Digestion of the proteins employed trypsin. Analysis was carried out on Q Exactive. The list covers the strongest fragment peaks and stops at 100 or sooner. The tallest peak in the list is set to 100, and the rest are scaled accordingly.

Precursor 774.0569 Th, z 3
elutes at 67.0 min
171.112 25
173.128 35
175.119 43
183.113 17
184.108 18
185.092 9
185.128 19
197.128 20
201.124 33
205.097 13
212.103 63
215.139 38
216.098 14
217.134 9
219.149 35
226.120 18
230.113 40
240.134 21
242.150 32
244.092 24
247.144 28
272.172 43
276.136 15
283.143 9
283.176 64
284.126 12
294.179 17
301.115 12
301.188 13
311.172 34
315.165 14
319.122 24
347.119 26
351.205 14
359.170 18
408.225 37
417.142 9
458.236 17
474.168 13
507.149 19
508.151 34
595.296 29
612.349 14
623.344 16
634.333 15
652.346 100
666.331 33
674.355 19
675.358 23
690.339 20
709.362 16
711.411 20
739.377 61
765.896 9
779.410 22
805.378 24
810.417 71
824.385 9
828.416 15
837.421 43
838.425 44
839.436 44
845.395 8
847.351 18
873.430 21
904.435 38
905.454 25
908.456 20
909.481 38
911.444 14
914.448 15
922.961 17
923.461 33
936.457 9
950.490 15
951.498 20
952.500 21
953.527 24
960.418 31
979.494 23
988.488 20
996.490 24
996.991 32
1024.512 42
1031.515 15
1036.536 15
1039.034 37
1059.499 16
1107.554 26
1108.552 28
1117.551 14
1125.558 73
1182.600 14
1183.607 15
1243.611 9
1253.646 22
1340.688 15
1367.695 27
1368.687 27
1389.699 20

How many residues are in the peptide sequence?
Peptide length = 22 residues.

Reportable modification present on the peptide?
Negative.

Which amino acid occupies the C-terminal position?
That is lysine (K).

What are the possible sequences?
1. AGTVFVNTYNKTDVASPFGGFK (99%)

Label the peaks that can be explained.
652.346 is y6, 1125.558 is y11, 810.417 is y8, 212.103 is b3-H2O, 739.377 is y7, 1024.512 is y10, 230.113 is b3, 909.481 is y9, 408.225 is y4, 311.172 is b4-H2O, 923.461 is y17++ isotope, 996.991 is y18++ isotope, 1108.552 is y11-H2O isotope, 1368.687 is y13 isotope, 1367.695 is y13, 1107.554 is y11-H2O, 996.490 is y18++, 1253.646 is y12, 873.430 is y16++, 359.170 is int PFGG, 294.179 is y2, 458.236 is b5-H2O, 922.961 is y17++, 914.448 is y17-NH3++, 315.165 is int VNT, 351.205 is y3, 936.457 is b9-NH3

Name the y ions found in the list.
y2, y3, y4, y6, y7, y8, y9, y10, y11, y12, y13, y16, y17 and y18.

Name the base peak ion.
For m/z 652.346, the assignment is y6: the last 6 residues (PFGGFK), charge 1+.

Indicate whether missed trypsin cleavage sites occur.
No cut occurred after K11, so the count is 1.